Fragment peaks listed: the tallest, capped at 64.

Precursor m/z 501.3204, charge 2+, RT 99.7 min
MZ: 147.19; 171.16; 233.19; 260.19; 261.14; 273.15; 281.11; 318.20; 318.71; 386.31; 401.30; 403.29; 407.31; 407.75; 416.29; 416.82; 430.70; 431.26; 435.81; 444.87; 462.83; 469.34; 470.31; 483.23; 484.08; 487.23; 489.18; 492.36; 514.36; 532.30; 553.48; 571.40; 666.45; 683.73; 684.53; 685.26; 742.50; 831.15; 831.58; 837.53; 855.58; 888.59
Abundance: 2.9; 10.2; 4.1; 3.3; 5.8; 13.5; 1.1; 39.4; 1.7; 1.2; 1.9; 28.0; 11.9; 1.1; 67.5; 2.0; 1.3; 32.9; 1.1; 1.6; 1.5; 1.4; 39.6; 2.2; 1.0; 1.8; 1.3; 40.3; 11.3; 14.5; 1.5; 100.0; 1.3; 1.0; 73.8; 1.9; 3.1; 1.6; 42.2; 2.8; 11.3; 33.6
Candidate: LGFLTPILK
Probability correct: 99%
Mods: none | Molecular formula: C50H84N10O11 | Calculated mass: 1000.6321 Da | Precursor mass error: -5.8 ppm | From protein: Acyl-CoA dehydrogenase (AB1Y20_015224, A0AB34JW50) | Protein's organism: Prymnesium parvum | Order not shown by the fragments: P6-I7
Peaks accounted for:
* 147.19 = y1
* 171.16 = b2
* 260.19 = y2
* 318.20 = b3
* 403.29 = a4
* 407.31 = y7-H2O 2+
* 416.29 = y7 2+
* 431.26 = b4
* 470.31 = y4
* 492.36 = p-H2O 2+
* 514.36 = b5-H2O
* 532.30 = b5
* 571.40 = y5
* 684.53 = y6
* 742.50 = b7
* 831.58 = y7
* 837.53 = b8-H2O
* 855.58 = b8
* 888.59 = y8

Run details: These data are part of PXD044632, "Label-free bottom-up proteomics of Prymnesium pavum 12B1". The biological material was derived from Prymnesium parvum. Recorded for this sample: strain: 12B1; material: lyophilized cell pellet; extract: tryptic peptides (urea/SDS lysate). The peptides come from proteins digested with trypsin. MS2 spectra: CID, acquired on Orbitrap Fusion. MS2 resolution: low (0.5 m/z tolerance).